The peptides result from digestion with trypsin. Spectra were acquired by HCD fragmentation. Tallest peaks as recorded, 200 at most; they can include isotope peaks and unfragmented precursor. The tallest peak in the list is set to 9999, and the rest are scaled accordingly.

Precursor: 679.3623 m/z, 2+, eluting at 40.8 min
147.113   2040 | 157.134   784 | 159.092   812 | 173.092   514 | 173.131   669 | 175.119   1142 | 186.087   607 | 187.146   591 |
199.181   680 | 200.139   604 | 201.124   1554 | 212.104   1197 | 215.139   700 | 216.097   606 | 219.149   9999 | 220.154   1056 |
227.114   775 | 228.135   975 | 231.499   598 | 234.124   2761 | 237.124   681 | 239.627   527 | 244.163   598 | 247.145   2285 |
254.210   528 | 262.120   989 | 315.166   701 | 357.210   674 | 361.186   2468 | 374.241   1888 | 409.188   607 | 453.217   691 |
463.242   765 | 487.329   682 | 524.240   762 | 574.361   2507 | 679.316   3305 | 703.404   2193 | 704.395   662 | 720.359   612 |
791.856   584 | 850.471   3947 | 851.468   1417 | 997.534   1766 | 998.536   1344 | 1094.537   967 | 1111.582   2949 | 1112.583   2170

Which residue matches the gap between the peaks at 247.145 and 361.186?
The gap comes to 114.041. The residue that fits is asparagine (N), residue mass 114.043.

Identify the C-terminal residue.
The residue is lysine (K).

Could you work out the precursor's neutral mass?
Subtract 1.00728 from the m/z and multiply the result by 2: 1356.710 Da.

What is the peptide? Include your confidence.
  FVNFFESINIK (prob. 99%)

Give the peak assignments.
- y1, 147.113
- SI-CO internal, 173.131
- IN-CO internal, 200.139
- SI internal, 201.124
- a2, 219.149
- a2 isotope, 220.154
- IN internal, 228.135
- NF-CO internal, 234.124
- b2, 247.145
- NF internal, 262.120
- SIN internal, 315.166
- y3-NH3, 357.210
- b3, 361.186
- y3, 374.241
- NFF internal, 409.188
- y4, 487.329
- y5, 574.361
- y6, 703.404
- y7, 850.471
- y7 isotope, 851.468
- y8, 997.534
- y8 isotope, 998.536
- y9-NH3, 1094.537
- y9, 1111.582
- y9 isotope, 1112.583

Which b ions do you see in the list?
b2 and b3.